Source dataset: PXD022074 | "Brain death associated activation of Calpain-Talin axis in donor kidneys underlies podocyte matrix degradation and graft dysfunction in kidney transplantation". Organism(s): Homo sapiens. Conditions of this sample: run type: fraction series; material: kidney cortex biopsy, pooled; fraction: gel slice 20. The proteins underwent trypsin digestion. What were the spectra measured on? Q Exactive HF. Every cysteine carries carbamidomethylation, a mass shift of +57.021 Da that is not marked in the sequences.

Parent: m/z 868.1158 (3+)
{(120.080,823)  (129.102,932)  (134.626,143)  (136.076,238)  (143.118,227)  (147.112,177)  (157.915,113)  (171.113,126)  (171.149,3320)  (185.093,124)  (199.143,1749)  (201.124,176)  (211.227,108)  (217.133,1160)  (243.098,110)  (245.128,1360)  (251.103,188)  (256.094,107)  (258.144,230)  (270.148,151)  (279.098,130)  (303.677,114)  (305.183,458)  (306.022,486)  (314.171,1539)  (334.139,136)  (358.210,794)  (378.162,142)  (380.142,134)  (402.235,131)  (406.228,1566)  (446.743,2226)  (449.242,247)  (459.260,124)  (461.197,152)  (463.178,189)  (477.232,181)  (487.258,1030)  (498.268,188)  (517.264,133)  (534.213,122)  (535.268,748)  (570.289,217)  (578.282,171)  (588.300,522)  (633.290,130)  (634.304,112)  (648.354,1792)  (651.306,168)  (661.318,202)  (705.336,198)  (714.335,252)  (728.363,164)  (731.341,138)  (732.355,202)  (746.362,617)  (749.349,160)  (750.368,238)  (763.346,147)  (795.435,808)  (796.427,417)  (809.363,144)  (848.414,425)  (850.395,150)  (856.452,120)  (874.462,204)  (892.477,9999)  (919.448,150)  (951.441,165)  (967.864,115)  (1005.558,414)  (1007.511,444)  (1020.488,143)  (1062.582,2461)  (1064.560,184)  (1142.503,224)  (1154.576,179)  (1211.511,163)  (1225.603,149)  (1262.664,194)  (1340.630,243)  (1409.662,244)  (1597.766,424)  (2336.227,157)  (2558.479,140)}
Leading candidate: VVDYTTAKEFADSLGIPFLETSAK
P(correct): 0.99
Mods: none
Formula: C119H184N26O39
Theoretical neutral mass: 2601.3214 Da
Share of listed intensity explained: 83%
Backbone bonds with an ion: 18 of 23
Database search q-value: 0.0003
Protein match: Ras-related protein Rab-1A (RAB1A, P62820)
Location: 133-156
Protein's organism: Homo sapiens
Observed mass: 2601.326 Da
Labelled peaks: immonium F 120.080, y1-H2O 129.102, immonium Y 136.076, int. LG-CO 143.118, y1 147.112, int. LG 171.113, a2 171.149, b2 199.143, y2-NH3 201.124, int. PF-CO 217.133, int. PF 245.128, int. DY-CO 251.103, int. KE 258.144, int. DY 279.098, y3 305.183, b3 314.171, int. FAD 334.139, int. IPF 358.210, int. VDY 378.162, int. DYT 380.142, int. TTAK 402.235, y4 406.228, y8(2+) 446.743, int. EFAD 463.178, b4 477.232, int. PFLE 487.258, y5-H2O 517.264, y5 535.268, b5 578.282, int. PFLET 588.300, y6 648.354, b6-H2O 661.318, b13-H2O(2+) 705.336, b13(2+) 714.335, b7-H2O 732.355, b7 750.368, y8-H2O 874.462, y8 892.477, y9 1005.558, b9 1007.511, y10 1062.582, b10 1154.576, b11 1225.603, b12 1340.630, b13-H2O 1409.662, b15 1597.766